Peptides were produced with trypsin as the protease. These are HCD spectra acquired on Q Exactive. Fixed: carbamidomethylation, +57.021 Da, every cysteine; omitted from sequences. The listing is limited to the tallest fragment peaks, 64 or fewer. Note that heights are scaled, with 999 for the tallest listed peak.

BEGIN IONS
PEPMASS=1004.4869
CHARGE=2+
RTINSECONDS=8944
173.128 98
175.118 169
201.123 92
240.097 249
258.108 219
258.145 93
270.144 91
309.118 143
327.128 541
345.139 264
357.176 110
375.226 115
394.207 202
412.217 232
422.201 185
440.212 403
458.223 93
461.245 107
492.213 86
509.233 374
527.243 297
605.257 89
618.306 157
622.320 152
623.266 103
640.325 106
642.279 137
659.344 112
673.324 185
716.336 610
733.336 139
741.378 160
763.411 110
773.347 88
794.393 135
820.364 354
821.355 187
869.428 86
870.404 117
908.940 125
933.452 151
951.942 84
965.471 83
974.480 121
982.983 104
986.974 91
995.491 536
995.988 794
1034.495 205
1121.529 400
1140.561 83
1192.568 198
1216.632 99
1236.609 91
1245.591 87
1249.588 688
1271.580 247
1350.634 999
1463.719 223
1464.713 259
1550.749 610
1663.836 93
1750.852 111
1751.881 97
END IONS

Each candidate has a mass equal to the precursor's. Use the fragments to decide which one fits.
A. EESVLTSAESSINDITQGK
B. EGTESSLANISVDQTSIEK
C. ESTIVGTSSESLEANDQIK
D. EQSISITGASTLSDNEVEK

EQSISITGASTLSDNEVEK, choice D. Per candidate, the matched b and y ions number 0 for A, 0 for B, 0 for C and 18 for D.

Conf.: 99%
Interpreted peaks:
y13: 1350.63
parent-18(2+) 13C: 995.99
y12: 1249.59
y15: 1550.75
b3-18: 327.13
parent-18(2+): 995.49
b4-18: 440.21
y10: 1121.53
y7: 820.36
b5-18: 527.24
b3: 345.14
y14 13C: 1464.71
b2-18: 240.10
y14: 1463.72
b2: 258.11
y9: 1034.50
y11: 1192.57
b7-18: 741.38
y5: 618.31
y8: 933.45
y6: 733.34
b10: 974.48
y3: 375.23
y17: 1750.85
b6-18: 640.33
SI-28 internal: 173.13
y2-18: 258.15
b4: 458.22
y16: 1663.84
SI internal: 201.12
b9-18: 869.43